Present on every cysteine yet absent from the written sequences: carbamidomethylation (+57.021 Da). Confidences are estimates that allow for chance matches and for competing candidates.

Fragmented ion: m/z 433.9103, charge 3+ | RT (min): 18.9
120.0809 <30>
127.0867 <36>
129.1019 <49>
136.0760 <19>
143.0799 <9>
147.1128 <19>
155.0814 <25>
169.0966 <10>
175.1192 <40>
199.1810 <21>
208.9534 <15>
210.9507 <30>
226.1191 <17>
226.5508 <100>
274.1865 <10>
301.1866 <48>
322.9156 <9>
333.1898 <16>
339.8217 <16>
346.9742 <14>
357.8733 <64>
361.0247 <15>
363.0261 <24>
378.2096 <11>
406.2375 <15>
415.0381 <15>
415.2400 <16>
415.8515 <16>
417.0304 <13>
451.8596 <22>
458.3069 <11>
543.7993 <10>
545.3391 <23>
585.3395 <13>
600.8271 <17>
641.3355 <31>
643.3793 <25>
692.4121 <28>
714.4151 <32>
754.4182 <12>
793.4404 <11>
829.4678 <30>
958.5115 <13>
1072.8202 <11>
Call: VNKEHFSAIVR [0.99]
Modifications: none
Calculated mass: 1298.7095 Da
Explained intensity: 24%
Bond coverage: 9 of 10
Observed mass: 1298.709 Da
Matched peaks:
120.0809: imm. F
175.1192: y1+
274.1865: y2+
406.2375: y7-H2O++
415.2400: y7++
458.3069: y4+
543.7993: y9++
545.3391: y5+
600.8271: y10++
692.4121: y6+
829.4678: y7+
958.5115: y8+
Probable second peptide in the scan: GPAGALTPGK (2+), giving y1+ 147.1128, b2+ 155.0814, b3+ 226.1191, y3+ 301.1866, y7+ 643.3793, y8+ 714.4151

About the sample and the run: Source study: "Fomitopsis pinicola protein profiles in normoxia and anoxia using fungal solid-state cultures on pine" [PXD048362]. The biological material was derived from Fomitopsis pinicola. The protein sample was treated with trypsin for digestion. The data come from Orbitrap Exploris 480.